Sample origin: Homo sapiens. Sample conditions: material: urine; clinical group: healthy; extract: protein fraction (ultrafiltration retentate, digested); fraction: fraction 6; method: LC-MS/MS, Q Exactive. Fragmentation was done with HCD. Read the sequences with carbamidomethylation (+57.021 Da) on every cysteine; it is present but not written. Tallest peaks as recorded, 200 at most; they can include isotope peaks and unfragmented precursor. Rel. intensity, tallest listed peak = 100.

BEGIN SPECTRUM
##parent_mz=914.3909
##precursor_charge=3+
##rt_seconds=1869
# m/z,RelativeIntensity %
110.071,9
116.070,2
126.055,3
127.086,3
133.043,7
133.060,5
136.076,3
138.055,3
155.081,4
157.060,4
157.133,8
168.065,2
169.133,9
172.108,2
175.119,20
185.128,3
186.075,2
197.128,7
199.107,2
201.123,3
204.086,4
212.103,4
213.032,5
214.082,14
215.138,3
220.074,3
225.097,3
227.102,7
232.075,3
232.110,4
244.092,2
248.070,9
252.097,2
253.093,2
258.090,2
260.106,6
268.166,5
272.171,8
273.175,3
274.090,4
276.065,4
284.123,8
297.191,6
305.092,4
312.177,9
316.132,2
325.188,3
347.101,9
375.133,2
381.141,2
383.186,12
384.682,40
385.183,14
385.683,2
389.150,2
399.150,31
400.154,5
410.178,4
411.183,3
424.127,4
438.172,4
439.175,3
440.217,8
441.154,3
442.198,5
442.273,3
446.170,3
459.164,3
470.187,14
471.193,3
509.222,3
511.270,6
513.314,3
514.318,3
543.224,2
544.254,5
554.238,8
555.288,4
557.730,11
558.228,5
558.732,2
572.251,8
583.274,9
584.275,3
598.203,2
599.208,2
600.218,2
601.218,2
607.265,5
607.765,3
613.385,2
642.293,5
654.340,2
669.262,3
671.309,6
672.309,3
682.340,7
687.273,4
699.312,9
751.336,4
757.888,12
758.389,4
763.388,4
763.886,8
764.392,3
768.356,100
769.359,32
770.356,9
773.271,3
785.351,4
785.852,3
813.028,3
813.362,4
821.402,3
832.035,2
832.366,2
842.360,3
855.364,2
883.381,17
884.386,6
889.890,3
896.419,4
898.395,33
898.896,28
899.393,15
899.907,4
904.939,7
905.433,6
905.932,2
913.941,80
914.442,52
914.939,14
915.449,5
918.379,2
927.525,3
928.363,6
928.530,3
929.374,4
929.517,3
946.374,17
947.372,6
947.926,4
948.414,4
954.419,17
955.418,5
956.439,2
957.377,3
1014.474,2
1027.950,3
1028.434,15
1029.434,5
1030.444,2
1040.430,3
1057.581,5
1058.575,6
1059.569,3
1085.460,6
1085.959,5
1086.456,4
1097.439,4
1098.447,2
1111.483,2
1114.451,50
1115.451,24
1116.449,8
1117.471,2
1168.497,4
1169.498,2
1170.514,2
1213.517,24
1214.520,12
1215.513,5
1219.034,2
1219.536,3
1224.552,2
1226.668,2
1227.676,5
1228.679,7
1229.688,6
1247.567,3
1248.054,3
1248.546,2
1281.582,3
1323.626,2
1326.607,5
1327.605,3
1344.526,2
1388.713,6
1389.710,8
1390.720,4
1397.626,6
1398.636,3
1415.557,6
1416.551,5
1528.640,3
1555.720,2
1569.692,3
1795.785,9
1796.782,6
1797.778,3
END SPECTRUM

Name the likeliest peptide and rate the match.
SCGPGLDCVPEGDALVCADPCQAHR
Confidence: 99%
Other candidates: none in contention

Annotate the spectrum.
immonium H	110.071
int(GP-CO)	127.086
immonium C(cam)	133.043
int(GP)	155.081
int(AL-CO)	157.133
int(VP-CO)	169.133
y1+	175.119
int(AL)	185.128
int(VP)	197.128
int(PE-CO)	199.107
int(GPG)	212.103
a2+	220.074
int(PE)	227.102
int(CA)	232.075
int(CV-CO)	232.110
int(GDA)	244.092
b2+	248.070
int(PC)	258.090
int(CV)	260.106
int(PGL)	268.166
int(DC)	276.065
int(PEG)	284.123
b3+	305.092
y2+	312.177
int(GPGL)	325.188
int(CAD)	347.101
int(DCV)	375.133
y6++	384.682
y6++ isotope	385.183
y6++ 2nd isotope	385.683
int(LDC)	389.150
int(PEGD)	399.150
int(PEGD) isotope	400.154
b5-H2O+	441.154
y7++	442.198
int(GLDC)	446.170
b5+	459.164
int(PEGDA)	470.187
int(PEGDA) isotope	471.193
y4+	511.270
int(PGLDC)	543.224
a6+	544.254
b6-H2O+	554.238
y9++	557.730
y9++ isotope	558.228
y9++ 2nd isotope	558.732
b6+	572.251
int(PEGDAL)	583.274
int(PEGDAL) isotope	584.275
y10++	607.265
y10++ isotope	607.765
int(PGLDCV)	642.293
b7-H2O+	669.262
y5+	671.309
y5+ isotope	672.309
b7+	687.273
y6-NH3+	751.336
y6+	768.356
y6+ isotope	769.359
y6+ 2nd isotope	770.356
y14++	785.351
y14++ isotope	785.852
y22+++	813.028
y22+++ isotope	813.362
y23+++	832.035
y23+++ isotope	832.366
y7+	883.381
y7+ isotope	884.386
y16-NH3++	889.890
y16++	898.395
y16++ isotope	898.896
y16++ 2nd isotope	899.393
a9+	918.379
b9-H2O+	928.363
b9-H2O+ isotope	929.374
b9+	946.374
b9+ isotope	947.372
y17++	947.926
y8+	954.419
y8+ isotope	955.418
y18++	1027.950
y19++	1085.460
y19++ isotope	1085.959
y19++ 2nd isotope	1086.456
y9+	1114.451
y9+ isotope	1115.451
y9+ 2nd isotope	1116.449
y21++	1170.514
y10+	1213.517
y10+ isotope	1214.520
y22++	1219.034
y22++ isotope	1219.536
y11+	1326.607
y11+ isotope	1327.605
b13+	1344.526
y12+	1397.626
y12+ isotope	1398.636
b14+	1415.557
b14+ isotope	1416.551
b15+	1528.640
y14+	1569.692
y16+	1795.785
y16+ isotope	1796.782
y16+ 2nd isotope	1797.778